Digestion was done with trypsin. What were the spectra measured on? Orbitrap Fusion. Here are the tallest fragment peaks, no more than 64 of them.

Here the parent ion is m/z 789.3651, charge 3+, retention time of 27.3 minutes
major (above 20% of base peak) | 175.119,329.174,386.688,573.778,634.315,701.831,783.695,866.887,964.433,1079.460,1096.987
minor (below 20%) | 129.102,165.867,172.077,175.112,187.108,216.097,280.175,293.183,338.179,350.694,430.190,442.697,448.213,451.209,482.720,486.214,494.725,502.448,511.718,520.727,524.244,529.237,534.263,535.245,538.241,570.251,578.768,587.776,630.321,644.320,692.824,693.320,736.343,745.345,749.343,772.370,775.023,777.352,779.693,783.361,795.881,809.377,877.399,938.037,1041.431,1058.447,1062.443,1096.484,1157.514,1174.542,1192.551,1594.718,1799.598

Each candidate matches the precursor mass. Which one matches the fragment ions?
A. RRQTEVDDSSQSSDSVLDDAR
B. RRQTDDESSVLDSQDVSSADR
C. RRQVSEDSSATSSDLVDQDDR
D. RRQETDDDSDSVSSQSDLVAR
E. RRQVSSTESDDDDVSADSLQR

(B)

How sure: 0.99
Fragment assignments:
- y1, 175.119
- y4, 448.213
- y5, 535.245
- y6, 634.315
- y7, 749.343
- y8, 877.399
- y9, 964.433
- y9^2+, 482.720
- y10, 1079.460
- y11, 1192.551
- y15, 1594.718
- b5^2+, 329.174
- b6, 772.370
- b6^2+, 386.688
- b7^2+, 451.209
- b8^2+, 494.725
- b9^2+, 538.241
- b10, 1174.542
- b10^2+, 587.776
- b11^2+, 644.320
- b12^2+, 701.831
- b13^2+, 745.345
- b14^2+, 809.377
- b15^2+, 866.887
- b20^2+, 1096.484
- y4-17^2+, 216.097
- y20-17^2+, 1096.987
- b7-17^2+, 442.697
- b8-17^2+, 486.214
- b9-17, 1058.447
- b9-18^2+, 529.237
- b10-17, 1157.514
- b10-18^2+, 578.768
- b12-18^2+, 692.824
- b12-17^2+, 693.320
- b13-18^2+, 736.343
- precursor-18^3+, 783.361
- precursor-17^3+, 783.695
- int(SV), 187.108
- int(SQDV), 430.190